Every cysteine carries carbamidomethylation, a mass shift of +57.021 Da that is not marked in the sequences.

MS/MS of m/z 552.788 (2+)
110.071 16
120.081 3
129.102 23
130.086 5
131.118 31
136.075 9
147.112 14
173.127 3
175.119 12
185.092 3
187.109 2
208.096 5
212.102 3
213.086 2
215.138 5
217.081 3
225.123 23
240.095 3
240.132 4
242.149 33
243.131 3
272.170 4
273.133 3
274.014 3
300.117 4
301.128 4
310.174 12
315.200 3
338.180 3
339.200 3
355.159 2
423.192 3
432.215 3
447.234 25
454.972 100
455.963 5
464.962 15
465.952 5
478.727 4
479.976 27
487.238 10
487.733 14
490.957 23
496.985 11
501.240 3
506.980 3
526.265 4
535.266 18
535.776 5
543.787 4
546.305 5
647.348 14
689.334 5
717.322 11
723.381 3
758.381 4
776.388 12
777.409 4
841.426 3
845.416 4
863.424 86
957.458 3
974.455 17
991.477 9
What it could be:
1) LQSETVHYK | 0.99
Mods: none; Intensity explained: 50%; Bond coverage: 8 of 8; Source protein: E3 ubiquitin-protein ligase MGRN1 (MGRN1, O60291); Species: Homo sapiens
Explained peaks:
- y7+, 863.424
- b2+, 242.149
- y3+, 447.234
- b2-NH3+, 225.123
- y1-H2O+, 129.102
- y8-NH3+, 974.455
- imm H, 110.071
- y1+, 147.112
- y8-NH3++, 487.733
- y5+, 647.348
- y6+, 776.388
- y2+, 310.174
- y8-H2O++, 487.238
- y8+, 991.477
- imm Y, 136.075
- y1-NH3+, 130.086
- y4+, 546.305
- y7-H2O+, 845.416
- y6-H2O+, 758.381
- int HY, 301.128
- int TVH, 338.180
- y7++, 432.215
- int HY-CO, 273.133
- int TVHY, 501.240
- int SE, 217.081

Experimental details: The sample was obtained from Homo sapiens. The peptide ions were fragmented by HCD.